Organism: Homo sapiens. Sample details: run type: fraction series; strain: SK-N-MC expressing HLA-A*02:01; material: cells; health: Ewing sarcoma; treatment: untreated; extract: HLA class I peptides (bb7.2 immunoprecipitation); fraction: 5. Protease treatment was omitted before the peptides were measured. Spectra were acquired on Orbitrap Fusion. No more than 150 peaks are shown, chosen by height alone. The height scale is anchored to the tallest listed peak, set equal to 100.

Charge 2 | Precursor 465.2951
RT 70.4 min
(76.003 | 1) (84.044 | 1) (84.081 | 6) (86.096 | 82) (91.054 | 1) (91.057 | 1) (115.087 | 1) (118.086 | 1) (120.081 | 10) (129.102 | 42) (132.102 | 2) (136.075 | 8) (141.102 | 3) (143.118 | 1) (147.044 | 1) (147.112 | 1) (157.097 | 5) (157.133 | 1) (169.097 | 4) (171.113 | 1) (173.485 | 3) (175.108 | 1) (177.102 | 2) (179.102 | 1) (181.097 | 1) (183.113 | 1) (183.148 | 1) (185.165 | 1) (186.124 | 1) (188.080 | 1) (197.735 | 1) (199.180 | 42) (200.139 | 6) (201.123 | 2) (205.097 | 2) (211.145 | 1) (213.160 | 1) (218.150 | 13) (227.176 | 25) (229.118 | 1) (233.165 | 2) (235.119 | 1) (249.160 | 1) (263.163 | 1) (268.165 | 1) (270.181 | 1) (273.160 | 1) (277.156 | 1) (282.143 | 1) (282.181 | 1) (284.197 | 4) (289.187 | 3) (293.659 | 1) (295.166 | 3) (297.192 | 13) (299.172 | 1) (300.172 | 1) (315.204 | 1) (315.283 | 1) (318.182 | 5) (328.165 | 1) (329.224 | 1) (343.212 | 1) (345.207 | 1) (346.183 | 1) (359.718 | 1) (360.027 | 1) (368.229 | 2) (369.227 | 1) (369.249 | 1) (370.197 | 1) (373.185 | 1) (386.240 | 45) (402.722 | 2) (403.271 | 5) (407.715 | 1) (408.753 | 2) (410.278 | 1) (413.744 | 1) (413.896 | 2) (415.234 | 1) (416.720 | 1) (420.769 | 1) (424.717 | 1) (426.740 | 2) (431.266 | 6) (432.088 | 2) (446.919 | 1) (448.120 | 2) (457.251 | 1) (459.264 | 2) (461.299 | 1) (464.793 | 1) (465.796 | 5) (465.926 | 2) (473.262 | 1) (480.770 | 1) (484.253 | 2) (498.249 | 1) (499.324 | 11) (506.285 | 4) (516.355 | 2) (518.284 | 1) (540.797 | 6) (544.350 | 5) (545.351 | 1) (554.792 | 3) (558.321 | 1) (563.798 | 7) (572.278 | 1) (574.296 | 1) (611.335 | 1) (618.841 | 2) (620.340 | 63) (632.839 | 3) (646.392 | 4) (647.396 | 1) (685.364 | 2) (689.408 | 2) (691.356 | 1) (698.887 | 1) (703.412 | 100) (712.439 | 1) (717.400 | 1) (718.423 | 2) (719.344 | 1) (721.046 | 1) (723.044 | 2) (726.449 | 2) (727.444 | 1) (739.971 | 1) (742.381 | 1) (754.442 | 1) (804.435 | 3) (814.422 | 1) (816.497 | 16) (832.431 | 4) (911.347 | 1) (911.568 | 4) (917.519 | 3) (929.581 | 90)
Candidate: LLGFIPAKA
ID confidence: 0.99
Modified residues: none
Chemical formula: C46H76N10O10
Precursor mass error: +1.1 ppm
Cleavages seen: 8 of 8
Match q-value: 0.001
Measured neutral mass: 928.576 Da
Residues whose order the peaks leave open: none
Fragment assignments: 84.08 (K-NH3 immonium), 86.10 (L/I immonium), 120.08 (F immonium), 141.10 (internal PA-CO), 143.12 (internal LG-CO), 169.10 (internal PA), 171.11 (internal LG), 177.10 (internal GF-CO), 183.15 (internal IP-CO), 199.18 (a2), 200.14 (y2-H2O), 201.12 (y2-NH3), 205.10 (internal GF), 211.15 (internal IP), 218.15 (y2), 227.18 (b2), 282.18 (internal IPA), 284.20 (b3), 289.19 (y3), 297.19 (internal PAK), 318.18 (internal LGF), 368.23 (y4-H2O), 386.24 (y4), 403.27 (a4), 408.75 (y8^2), 410.28 (internal IPAK), 415.23 (internal GFIP), 420.77 (b8^2), 431.27 (b4), 499.32 (y5), 516.36 (a5), 544.35 (b5), 545.35 (b5 iso1), 646.39 (y6), 647.40 (y6 iso1), 703.41 (y7), 712.44 (b7), 816.50 (y8), 929.58 (prec)